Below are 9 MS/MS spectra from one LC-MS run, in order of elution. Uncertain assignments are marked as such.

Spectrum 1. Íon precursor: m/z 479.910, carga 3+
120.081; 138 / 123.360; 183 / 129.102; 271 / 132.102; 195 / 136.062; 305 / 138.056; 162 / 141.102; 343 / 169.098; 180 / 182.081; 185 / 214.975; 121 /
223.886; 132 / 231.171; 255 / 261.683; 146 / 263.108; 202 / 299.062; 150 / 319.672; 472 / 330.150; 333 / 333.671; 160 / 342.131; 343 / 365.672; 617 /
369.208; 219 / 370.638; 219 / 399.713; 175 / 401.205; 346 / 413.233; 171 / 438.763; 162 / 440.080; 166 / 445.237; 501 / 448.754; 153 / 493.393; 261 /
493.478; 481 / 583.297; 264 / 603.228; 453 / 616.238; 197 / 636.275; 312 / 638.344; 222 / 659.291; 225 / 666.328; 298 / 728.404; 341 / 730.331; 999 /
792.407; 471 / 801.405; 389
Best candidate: none found

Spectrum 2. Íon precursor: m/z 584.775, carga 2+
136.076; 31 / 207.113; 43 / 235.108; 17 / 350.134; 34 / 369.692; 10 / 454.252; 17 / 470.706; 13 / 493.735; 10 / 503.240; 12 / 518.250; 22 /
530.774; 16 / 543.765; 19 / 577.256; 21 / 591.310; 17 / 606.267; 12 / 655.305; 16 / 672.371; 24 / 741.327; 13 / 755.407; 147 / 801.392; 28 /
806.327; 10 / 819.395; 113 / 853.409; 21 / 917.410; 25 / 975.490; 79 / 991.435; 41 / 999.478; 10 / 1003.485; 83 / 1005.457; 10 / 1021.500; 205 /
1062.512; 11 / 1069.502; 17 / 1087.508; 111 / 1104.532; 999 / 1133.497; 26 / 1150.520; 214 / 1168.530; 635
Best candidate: SFDFHGRRM[+15.9949] (confidence 0.90)
Explained intensity: 39%
Assignments: 207.11 a2, 235.11 b2, 350.13 b3, 493.74 b8-NH3++, 518.25 y4-NH3, 655.31 y5-NH3, 755.41 y6-CH4SO, 819.40 y6, 917.41 y7-NH3, 975.49 a8, 1003.49 b8, 1168.53 p

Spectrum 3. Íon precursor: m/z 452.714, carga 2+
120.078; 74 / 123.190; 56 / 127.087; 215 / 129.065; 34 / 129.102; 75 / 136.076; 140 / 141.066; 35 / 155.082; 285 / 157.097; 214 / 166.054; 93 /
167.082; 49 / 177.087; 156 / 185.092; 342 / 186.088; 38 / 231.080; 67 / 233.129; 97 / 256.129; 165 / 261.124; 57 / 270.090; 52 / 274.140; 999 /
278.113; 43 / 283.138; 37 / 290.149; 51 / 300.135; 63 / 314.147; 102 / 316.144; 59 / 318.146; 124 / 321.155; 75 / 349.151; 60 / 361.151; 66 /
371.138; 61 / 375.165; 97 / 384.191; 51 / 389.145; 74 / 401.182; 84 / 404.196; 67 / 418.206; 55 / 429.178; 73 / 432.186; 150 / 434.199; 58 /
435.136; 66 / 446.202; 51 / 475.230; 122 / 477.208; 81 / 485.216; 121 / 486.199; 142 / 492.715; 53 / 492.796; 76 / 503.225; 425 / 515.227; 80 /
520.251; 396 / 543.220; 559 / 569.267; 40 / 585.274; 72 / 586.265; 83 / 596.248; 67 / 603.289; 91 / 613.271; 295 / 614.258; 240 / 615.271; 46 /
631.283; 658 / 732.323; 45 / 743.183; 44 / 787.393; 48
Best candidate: GPYGGAQPSA (confidence 0.98)
Explained intensity: 66%
Assignments: 127.09 a2, 129.07 int(GA), 136.08 immonium Y, 155.08 b2, 157.10 int(PS-CO), 167.08 int(PS-H2O), 177.09 y2, 185.09 int(PS), 186.09 int(GGA), 233.13 int(PY-CO), 256.13 y3-H2O, 261.12 int(PY), 274.14 y3, 278.11 int(YGG), 290.15 a3, 300.14 b3-H2O, 314.15 int(GGAQ), 318.15 b3, 349.15 int(YGGA), 375.17 b4, 384.19 y4-H2O, 404.20 a5, 432.19 b5, 446.20 int(PYGGA), 475.23 a6, 485.22 b6-H2O, 503.23 b6, 569.27 y7-H2O, 603.29 a7, 613.27 b7-H2O, 614.26 b7-NH3, 631.28 b7

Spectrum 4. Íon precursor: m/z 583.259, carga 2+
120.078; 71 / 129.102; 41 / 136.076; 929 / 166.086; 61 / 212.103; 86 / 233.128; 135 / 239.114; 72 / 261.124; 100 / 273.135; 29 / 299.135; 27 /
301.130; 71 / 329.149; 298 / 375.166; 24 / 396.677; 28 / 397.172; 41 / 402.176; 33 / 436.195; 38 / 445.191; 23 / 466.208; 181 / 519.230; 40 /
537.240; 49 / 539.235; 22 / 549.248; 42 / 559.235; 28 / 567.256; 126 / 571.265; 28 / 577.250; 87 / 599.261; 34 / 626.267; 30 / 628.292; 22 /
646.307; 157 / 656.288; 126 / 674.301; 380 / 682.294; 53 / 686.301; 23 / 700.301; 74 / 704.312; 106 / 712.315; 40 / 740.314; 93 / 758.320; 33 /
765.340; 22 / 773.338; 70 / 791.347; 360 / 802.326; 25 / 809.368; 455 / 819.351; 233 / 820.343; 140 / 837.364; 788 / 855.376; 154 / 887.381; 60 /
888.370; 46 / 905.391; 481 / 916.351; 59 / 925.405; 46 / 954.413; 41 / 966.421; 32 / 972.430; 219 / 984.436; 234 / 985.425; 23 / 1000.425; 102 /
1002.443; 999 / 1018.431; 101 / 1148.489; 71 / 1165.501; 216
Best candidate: YPNSHTHYF (confidence 0.99)
Explained intensity: 84%
Assignments: 136.08 immonium Y, 166.09 y1, 212.10 int(PN), 233.13 a2, 239.11 int(HT), 261.12 b2, 273.14 int(HY-CO), 299.14 int(PNS), 301.13 int(HY), 329.15 y2, 375.17 b3, 402.18 int(THY), 436.20 int(PNSH), 466.21 y3, 537.24 int(PNSHT), 539.24 int(HTHY), 549.25 y4-H2O, 567.26 y4, 571.27 a5, 599.26 b5, 674.30 int(PNSHTH), 682.29 b6-H2O, 686.30 y5-H2O, 700.30 b6, 704.31 y5, 773.34 y6-H2O, 791.35 y6, 809.37 a7, 819.35 b7-H2O, 820.34 b7-NH3, 837.36 b7, 887.38 y7-H2O, 888.37 y7-NH3, 905.39 y7, 972.43 a8, 984.44 y8-H2O, 1000.43 b8, 1002.44 y8, 1165.50 p

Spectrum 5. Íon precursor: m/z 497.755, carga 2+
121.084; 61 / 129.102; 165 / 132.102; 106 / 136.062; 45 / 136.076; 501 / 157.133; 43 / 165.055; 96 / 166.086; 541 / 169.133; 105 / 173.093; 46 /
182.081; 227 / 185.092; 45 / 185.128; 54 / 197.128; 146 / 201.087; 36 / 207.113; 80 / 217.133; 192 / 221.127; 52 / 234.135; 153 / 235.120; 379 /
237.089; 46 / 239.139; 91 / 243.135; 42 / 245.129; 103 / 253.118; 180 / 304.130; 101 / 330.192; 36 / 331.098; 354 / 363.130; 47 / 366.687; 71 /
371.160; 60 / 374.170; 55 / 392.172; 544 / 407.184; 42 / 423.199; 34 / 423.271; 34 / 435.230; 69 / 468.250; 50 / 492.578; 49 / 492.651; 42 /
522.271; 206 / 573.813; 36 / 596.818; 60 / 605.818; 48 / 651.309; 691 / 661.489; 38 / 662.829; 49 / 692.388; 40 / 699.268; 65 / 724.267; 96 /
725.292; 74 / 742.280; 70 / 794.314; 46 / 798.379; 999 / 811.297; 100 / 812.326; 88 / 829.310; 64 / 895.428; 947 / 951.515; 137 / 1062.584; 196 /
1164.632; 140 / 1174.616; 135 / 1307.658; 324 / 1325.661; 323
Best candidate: VPFESPRY (confidence 0.98)
Explained intensity: 39%
Assignments: 136.08 immonium Y, 169.13 a2, 182.08 y1, 197.13 b2, 374.17 int(PFE), 435.23 y3, 522.27 y4, 651.31 y5, 798.38 y6, 895.43 y7

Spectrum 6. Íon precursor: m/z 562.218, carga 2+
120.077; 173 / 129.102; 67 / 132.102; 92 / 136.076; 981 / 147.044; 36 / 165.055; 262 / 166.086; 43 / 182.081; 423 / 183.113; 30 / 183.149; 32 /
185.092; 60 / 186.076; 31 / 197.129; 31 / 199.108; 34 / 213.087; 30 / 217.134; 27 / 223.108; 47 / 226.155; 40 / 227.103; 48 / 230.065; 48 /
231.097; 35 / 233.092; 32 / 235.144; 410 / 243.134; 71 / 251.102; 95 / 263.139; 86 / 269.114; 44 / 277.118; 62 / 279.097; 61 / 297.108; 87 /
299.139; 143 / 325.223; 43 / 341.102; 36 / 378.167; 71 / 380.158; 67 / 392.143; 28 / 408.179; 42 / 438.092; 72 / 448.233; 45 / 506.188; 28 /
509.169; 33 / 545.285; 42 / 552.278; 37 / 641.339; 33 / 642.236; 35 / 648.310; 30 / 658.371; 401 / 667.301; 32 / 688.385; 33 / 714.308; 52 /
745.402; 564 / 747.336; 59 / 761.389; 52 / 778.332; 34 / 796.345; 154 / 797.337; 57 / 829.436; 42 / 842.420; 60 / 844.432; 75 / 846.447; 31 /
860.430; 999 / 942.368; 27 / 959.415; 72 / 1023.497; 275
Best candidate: YSFEDNADY (confidence 0.80) / something else (confidence 0.20)
Assignments: 136.08 immonium Y, 182.08 y1, 223.11 a2, 233.09 b2-H2O, 251.10 b2, 279.10 y2-H2O, 297.11 y2, 380.16 b3-H2O, 392.14 int(FED), 506.19 int(FEDN), 642.24 b5

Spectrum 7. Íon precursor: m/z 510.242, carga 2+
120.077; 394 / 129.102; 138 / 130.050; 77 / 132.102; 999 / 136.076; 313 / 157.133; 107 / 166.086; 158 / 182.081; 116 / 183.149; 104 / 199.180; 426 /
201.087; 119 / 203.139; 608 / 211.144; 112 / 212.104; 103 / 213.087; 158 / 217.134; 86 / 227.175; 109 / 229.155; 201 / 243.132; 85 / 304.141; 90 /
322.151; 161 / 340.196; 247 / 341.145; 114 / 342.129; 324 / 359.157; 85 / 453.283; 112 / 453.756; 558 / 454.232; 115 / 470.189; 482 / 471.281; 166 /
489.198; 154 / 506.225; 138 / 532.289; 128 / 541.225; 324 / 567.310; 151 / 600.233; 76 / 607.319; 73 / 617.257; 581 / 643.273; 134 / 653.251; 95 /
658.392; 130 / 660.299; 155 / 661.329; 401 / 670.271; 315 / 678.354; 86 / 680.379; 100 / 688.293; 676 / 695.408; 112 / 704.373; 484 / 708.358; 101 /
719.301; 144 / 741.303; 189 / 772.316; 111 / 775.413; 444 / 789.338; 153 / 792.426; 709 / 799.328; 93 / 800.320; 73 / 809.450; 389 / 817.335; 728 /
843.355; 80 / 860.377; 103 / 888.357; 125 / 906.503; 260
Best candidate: PNEEEAFAL (confidence 0.90)
Explained intensity: 28%
Assignments: 132.10 y1, 203.14 y2, 212.10 b2, 341.15 b3, 470.19 b4, 653.25 b6-NH3, 661.33 y6-H2O, 670.27 b6, 789.34 a7, 799.33 b7-H2O, 800.32 b7-NH3, 817.34 b7
Probable co-eluting peptide: IPNEIIHAL, 2+, precursor 510.30. Ions: 211.14 b2, 340.20 y3, 453.28 y4, 454.23 b4, 567.31 b5, 695.41 y6, 809.45 y7, 906.50 y8

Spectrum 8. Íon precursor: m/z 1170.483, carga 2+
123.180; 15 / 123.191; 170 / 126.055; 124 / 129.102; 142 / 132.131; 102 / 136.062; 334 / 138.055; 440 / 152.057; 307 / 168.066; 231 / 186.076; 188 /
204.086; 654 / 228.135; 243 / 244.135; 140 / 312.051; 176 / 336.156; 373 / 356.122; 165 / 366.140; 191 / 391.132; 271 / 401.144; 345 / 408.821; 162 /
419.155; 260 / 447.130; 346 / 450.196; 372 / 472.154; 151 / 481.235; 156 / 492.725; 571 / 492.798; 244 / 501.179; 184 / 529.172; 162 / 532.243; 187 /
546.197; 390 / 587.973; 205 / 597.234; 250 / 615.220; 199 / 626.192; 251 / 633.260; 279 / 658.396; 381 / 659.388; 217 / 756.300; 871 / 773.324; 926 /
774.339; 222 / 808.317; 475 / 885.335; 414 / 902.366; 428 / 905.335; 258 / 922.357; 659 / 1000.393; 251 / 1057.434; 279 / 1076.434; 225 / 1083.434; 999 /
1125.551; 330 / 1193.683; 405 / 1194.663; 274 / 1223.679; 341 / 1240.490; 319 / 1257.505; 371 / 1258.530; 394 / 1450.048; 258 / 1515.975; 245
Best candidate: no confident match

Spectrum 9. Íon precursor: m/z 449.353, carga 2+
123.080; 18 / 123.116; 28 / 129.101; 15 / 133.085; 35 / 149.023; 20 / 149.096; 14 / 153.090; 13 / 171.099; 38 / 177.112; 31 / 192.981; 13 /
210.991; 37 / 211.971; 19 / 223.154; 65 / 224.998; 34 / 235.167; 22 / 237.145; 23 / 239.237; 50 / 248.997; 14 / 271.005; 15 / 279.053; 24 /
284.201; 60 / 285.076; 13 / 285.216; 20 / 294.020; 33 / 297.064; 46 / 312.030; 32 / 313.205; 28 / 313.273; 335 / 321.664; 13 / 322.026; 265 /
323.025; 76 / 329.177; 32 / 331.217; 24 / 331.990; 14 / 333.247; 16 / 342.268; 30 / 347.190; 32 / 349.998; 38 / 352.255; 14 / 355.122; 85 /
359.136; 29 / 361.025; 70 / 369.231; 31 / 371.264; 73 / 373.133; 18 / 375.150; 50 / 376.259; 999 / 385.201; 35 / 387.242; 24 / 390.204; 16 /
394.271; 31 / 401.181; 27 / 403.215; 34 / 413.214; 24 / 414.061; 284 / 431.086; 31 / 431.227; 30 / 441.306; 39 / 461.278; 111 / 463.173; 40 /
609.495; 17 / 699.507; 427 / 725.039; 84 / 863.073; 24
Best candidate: none found

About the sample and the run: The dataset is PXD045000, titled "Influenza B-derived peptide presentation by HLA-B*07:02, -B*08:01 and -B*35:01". Sample origin: Homo sapiens. Sample details: strain: C1R.B*35:01; material: B-lymphoblastoid cells; genotype: transfected with HLA-B*35:01; treatment: uninfected; extract: HLA class I peptides immunopurified with W6/32 antibody; fraction: pool 5. The analysis was done without digesting the sample with a protease. The experiment used Q Exactive as its mass spectrometer.